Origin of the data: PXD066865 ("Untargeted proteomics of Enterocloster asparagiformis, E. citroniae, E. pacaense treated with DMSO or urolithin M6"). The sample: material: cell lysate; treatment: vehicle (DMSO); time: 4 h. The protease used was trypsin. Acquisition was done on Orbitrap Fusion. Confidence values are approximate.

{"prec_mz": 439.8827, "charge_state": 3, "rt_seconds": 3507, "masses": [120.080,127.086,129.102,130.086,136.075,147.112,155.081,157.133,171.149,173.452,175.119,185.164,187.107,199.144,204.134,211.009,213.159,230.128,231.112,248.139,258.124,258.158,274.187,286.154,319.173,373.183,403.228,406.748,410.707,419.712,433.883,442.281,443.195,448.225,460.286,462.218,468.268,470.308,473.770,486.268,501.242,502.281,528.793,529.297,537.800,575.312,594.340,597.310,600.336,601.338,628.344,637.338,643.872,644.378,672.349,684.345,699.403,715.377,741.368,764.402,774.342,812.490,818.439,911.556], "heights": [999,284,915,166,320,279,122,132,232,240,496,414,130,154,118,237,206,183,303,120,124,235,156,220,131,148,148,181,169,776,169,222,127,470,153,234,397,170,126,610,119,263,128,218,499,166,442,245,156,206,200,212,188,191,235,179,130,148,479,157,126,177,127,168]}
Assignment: QFFGPGSEGHVR, 99%
Formula: C59H84N18O17; Mass error: +0.1 ppm; Share of listed intensity explained: 31%; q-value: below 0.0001; Protein match: Aminotransferase (ABID13_005673, A0A3E2VGC1); Position in protein: 357-368; Species: Enterocloster citroniae; Precursor neutral mass: 1316.626 Da; Order not shown by the fragments: Q1-F3, G9-H10
Ions assigned: y_1 (175.12); y_2 (274.19); y_4 (468.27); y_5 (597.31); y_6 (684.35); y_7 (741.37); y_8++ (419.71); y_9++ (448.23); y_8-H2O++ (410.71); b_2-H2O (258.12); b_4-H2O (462.22); a_2 (248.14); prec-H2O+++ (433.88); Imm-F (120.08)